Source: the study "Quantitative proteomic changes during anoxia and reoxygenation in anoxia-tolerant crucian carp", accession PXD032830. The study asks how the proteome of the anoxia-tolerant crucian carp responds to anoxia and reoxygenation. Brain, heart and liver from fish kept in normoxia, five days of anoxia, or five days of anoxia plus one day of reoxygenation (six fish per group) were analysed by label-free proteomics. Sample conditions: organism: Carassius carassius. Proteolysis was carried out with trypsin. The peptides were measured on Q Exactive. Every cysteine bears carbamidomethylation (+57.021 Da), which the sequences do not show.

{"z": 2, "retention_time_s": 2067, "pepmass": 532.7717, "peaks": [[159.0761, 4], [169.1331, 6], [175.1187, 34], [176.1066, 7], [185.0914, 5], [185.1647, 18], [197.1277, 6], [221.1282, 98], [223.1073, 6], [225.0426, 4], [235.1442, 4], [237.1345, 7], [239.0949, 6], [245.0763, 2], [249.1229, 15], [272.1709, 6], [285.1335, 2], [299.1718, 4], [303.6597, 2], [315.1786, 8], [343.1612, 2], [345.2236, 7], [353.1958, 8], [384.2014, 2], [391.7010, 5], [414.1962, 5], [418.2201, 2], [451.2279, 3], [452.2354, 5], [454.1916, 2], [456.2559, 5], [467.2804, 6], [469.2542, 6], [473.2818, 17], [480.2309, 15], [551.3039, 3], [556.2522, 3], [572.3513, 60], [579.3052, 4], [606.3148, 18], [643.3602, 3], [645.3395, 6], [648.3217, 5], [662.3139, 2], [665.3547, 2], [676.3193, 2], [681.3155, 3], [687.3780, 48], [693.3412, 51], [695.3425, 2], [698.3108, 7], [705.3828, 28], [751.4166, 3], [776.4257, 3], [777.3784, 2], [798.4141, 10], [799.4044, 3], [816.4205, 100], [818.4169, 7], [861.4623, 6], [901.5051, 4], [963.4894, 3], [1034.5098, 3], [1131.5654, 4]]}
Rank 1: TFEDVQAVR
P(correct): 99%
Modifications: none
Formula: C46H73N13O16
Theoretical neutral mass: 1063.5298 Da
Backbone bonds with an ion: 7 of 8
Order not shown by the fragments: A7-V8
Annotation: y1 175.1187; a2 221.1282; internal ED 245.0763; b2 249.1229; internal VQA 299.1718; internal DVQ 343.1612; y3 345.2236; internal DVQA 414.1962; y4-NH3 456.2559; y4 473.2818; y5 572.3513; y6 687.3780; y7-H2O 798.4141; y7 816.4205; y8 963.4894